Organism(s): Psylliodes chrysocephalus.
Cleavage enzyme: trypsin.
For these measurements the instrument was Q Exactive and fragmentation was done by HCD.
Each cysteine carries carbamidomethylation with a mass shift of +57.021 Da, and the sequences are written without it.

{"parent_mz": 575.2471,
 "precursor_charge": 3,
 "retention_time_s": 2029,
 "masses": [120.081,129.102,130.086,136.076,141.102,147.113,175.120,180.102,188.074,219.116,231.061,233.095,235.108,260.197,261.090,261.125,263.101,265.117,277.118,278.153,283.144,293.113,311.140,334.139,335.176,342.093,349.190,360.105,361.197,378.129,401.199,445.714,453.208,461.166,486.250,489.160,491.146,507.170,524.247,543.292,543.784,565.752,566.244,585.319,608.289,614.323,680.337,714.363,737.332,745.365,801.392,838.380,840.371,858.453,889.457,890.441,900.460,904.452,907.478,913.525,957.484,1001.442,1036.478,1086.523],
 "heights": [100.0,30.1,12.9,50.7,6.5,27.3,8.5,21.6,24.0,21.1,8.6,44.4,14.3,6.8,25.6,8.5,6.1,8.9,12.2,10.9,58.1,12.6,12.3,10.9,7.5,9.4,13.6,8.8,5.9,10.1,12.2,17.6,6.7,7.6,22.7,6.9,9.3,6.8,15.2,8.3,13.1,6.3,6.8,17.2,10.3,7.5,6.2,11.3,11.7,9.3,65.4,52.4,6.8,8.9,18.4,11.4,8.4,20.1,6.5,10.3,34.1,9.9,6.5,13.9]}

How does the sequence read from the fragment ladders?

Given a precursor m/z of 575.2471 and a charge of 3+, the neutral mass equals 1722.719 Da.

y ladder as read from the C-terminus, with water plus a proton (19.018) as the base:
y1 147.113: +128.095 = K
y2 278.153: +131.040 = M
y3 349.190: +71.037 = A
y4 486.250: +137.060 = H
y5 585.319: +99.069 = V
y6 714.363: +129.044 = E
y7 801.392: +87.029 = S
y8 900.460: +99.068 = V
y9 957.484: +57.024 = G
y10 1086.523: +129.039 = E
MH+ - last y ion: 637.20 = a gap that this step does not resolve

b ions in order from the N-terminus, measured from a proton (1.007):
b2 261.090: +260.083 = a gap that may be E + M (this step gives no order)
b4 491.146: +230.056 = perhaps D + D

Given the precursor mass, the b ion at 491.146 and the y ion at 1086.523 break bonds that are 147.07 apart: F

Partial sequence: {260.083}{230.056}FEGVSEVHAMK.

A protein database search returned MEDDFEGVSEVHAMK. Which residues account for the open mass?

ME accounts for the 260.083 gap (calc. 260.083).
DD accounts for the 230.056 gap (calc. 230.054).
The peptide's calculated mass is 1722.723 Da.

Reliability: confident, 99%
Matched peaks: 120.081 imm. F | 129.102 y(1)-H2O | 130.086 y(1)-NH3 | 147.113 y(1) | 231.061 DD internal | 233.095 a(2) | 235.108 DF-CO internal | 261.090 b(2) | 261.125 y(2)-NH3 | 263.101 DF internal | 277.118 FE internal | 278.153 y(2) | 334.139 FEG internal | 342.093 EDD-H2O internal | 349.190 y(3) | 360.105 EDD internal | 378.129 DDF internal | 401.199 y(7)²⁺ | 453.208 SEVH internal | 486.250 y(4) | 491.146 b(4) | 507.170 EDDF internal | 585.319 y(5) | 608.289 y(11)-H2O²⁺ | 714.363 y(6) | 801.392 y(7) | 900.460 y(8) | 957.484 y(9) | 1086.523 y(10)